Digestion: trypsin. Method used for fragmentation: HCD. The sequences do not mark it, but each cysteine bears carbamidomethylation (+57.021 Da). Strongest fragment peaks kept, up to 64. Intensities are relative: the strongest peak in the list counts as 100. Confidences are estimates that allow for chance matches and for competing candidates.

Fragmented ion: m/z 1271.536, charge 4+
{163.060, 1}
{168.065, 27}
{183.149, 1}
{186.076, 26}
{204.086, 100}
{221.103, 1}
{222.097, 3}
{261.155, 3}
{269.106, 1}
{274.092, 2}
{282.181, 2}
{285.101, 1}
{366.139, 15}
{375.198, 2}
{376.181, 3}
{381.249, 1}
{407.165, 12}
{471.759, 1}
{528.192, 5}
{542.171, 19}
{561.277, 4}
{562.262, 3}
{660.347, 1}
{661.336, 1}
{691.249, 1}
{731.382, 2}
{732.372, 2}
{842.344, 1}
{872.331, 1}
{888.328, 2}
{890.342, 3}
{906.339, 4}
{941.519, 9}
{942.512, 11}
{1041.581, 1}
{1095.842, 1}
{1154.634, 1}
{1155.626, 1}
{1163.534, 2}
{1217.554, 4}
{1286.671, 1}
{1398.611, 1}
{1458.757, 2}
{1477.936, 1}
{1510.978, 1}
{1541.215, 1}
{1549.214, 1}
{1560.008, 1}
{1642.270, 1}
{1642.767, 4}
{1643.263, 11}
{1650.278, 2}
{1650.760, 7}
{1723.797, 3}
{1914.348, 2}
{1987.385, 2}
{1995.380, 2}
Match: unknown